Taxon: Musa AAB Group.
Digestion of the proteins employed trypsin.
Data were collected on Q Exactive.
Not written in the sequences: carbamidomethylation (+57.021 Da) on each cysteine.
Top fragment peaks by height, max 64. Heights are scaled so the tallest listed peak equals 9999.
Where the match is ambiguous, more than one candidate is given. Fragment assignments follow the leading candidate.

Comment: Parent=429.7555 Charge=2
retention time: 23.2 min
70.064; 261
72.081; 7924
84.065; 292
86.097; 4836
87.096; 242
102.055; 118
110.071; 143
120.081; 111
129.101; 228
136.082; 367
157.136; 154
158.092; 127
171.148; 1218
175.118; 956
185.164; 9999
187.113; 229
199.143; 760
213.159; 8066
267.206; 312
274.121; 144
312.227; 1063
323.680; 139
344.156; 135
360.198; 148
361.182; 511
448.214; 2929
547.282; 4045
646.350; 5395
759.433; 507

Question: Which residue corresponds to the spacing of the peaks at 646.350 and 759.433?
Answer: The residue matching the gap of 113.083 is leucine or isoleucine (L/I), residue mass 113.084.

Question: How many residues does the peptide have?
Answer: 8 amino acid residues.

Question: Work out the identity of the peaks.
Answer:
- 175.118: y1 +R
- 361.182: y3 +GE
- 448.214: y4 +S
- 547.282: y5 +V
- 646.350: y6 +V
- 323.680: y6++
- 759.433: y7 +L
- 213.159: b2 +VL
- 312.227: b3 +V
- 158.092: y1-NH3
- 344.156: y3-NH3
- 185.164: a2
- 171.148: internal VV-CO
- 199.143: internal VV
- 72.081: imm(V)
- 86.097: imm(L/I)
- 102.055: imm(E)

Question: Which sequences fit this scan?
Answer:
- VLVVSGER (very high, 99%)

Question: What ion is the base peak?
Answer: For m/z 185.164, the assignment is a2: the first 2 residues (VL), charge 1+, minus CO.

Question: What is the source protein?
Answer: (wild Malaysian banana) hypothetical protein (GSMUA_324010.1, A0A804KYL6, Musa acuminata), residues 81 to 88; it is shared, with other genes numbering 1.

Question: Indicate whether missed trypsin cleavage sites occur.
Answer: No, none.